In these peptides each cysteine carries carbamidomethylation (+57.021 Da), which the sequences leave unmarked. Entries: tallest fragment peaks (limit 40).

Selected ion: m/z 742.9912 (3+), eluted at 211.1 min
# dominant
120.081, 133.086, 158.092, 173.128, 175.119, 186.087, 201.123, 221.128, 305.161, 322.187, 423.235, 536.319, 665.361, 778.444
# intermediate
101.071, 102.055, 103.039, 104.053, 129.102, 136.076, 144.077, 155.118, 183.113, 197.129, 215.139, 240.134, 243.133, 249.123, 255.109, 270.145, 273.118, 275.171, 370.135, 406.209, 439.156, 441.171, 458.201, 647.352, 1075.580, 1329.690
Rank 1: LSGQNAMGS(+79.97)QDS(+79.97)LLEITFR
Estimated probability: 75%
Other contenders: LS(+79.97)GQNAMGSQDS(+79.97)LLEITFR - 15%
Protein: Carboxyl-terminal PDZ ligand of neuronal nitric oxide synthase protein (NOS1AP, O75052) | Position in protein: 363-381 | Protein's organism: Homo sapiens | Observed mass: 2225.952 Da
Labelled peaks, assuming the first: y1 175.119 | y2 322.187 | y3 423.235 | y4 536.319 | y5 665.361 | y6 778.444 | b2 201.123 | y1-NH3 158.092 | y2-NH3 305.161 | y3-NH3 406.209 | y5-H2O 647.352 | y9-H3PO4 1075.580 | b2-H2O 183.113 | b3-H2O 240.134 | a2 173.128 | int GQ 186.087 | int IT-H2O 197.129 | int IT 215.139 | int TF-CO 221.128 | int LE 243.133 | int TF 249.123 | int SGQ-H2O 255.109 | int SGQ 273.118 | imm. Q 101.071 | imm. E 102.055 | imm. M 104.053 | imm. F 120.081

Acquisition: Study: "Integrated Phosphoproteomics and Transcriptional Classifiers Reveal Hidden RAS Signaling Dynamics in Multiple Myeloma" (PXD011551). The sample originates from Homo sapiens. The sample: health: multiple myeloma; strain: MM.1S; extract: phosphopeptide enrichment (Fe3+-IMAC). Proteolysis was carried out with trypsin. Fragment spectra were generated by HCD and measured on Q Exactive Plus.